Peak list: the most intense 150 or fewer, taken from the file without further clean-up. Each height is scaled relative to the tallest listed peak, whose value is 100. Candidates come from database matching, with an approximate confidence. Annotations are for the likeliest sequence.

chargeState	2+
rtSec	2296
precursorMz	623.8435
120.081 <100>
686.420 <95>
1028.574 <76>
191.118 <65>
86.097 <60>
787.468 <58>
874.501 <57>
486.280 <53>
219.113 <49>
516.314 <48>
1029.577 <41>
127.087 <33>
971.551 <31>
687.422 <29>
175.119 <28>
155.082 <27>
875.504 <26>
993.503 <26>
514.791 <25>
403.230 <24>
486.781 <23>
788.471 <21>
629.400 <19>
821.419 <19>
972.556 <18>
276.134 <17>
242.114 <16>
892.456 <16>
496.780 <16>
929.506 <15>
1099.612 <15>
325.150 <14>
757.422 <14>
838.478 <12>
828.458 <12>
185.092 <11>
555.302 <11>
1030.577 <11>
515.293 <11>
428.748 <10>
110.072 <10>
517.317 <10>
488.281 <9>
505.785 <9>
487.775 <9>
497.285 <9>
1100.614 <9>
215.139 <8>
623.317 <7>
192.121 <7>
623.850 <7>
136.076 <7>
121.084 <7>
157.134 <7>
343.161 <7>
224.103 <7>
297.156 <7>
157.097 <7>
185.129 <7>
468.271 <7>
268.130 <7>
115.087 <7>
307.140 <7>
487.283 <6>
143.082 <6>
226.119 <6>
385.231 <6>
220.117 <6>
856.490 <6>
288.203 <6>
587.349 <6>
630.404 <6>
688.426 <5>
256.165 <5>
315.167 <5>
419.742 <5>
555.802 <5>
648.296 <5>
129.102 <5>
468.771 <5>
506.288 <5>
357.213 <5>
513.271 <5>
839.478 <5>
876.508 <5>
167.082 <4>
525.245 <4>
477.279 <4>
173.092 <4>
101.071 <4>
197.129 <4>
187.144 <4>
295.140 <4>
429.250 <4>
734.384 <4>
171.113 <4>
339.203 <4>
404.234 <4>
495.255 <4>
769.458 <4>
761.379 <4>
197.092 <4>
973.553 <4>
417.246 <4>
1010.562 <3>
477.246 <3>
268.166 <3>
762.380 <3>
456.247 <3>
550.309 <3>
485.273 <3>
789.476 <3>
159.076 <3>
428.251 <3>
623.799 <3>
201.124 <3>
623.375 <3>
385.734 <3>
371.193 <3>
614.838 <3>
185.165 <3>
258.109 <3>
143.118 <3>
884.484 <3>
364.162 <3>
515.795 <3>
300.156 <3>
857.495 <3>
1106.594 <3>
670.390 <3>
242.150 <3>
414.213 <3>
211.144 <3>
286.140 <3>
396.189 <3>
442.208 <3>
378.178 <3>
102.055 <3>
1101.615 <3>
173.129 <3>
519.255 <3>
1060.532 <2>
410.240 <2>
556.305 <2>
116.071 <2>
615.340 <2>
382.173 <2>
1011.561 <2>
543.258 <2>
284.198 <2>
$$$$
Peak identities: immonium F (120.081), y6 (686.420), y10 (1028.574), a2 (191.118), immonium L/I (86.097), y7 (787.468), y8 (874.501), y9++ (486.280), b2 (219.113), y4 (516.314), y10 M+1 (1029.577), internal-GP-CO (127.087), y9 (971.551), y6 M+1 (687.422), y1 (175.119), internal-GP (155.082), y8 M+1 (875.504), y10++ (514.791), y3 (403.230), y9++ M+1 (486.781), y7 M+1 (788.471), y5 (629.400), y9 M+1 (972.556), b3 (276.134), internal-GPS (242.114), y11 (1099.612), internal-PS (185.092), y10 M+2 (1030.577), y10++ M+1 (515.293), y8-H2O++ (428.748), y4 M+1 (517.317), y10-H2O++ (505.785), y11 M+1 (1100.614), a2 M+1 (192.121), immonium F M+1 (121.084), internal-GPST (343.161), internal-GPS-H2O (224.103), internal-PS-CO (157.097), internal-PST-H2O (268.130), y9++ M+2 (487.283), internal-AGP (226.119), y7-H2O++ (385.231), b2 M+1 (220.117), y8-H2O (856.490), y5 M+1 (630.404), y6 M+2 (688.426), y10-H2O++ M+1 (506.288), y8 M+2 (876.508), internal-PS-H2O (167.082), y9-H2O++ (477.279), y8-H2O++ M+1 (429.250), internal-GI (171.113), y3 M+1 (404.234), y7-H2O (769.458), y9 M+2 (973.553), y10-H2O (1010.562), internal-PSTGI (456.247), y11++ (550.309), y7 M+2 (789.476), internal-TG (159.076), y7-H2O++ M+1 (385.734), p-H2O++ (614.838), internal-GI-CO (143.118), y10++ M+2 (515.795), y8-H2O M+1 (857.495), internal-PST (286.140), b5-H2O (442.208), immonium E (102.055), y11 M+2 (1101.615), p-H2O++ M+1 (615.340), y10-H2O M+1 (1011.561), b6-H2O (543.258), internal-GII (284.198)
Assignment: FAGPSTGIIVER [99%]
Chemical formula: C56H91N15O17
Error: +0.6 ppm
Explained intensity: 74%
Bond coverage: 10 of 11
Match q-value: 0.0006
Precursor neutral mass: 1245.672 Da
Stretches of unproven order: V10-E11

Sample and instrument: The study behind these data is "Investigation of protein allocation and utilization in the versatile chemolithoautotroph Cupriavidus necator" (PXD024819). Sampled organism(s): Cupriavidus necator H16. Conditions of this sample: strain: H16 (DSM 428); genome: GCA_000009285.2; material: whole cells; setting: chemostat steady state; medium: minimal medium, ammonium limitation (fructose carbon source); dilution rate: 0.20 per hour. The peptides result from digestion with trypsin. Mass spectrometer: Q Exactive HF. Fragmentation method: HCD.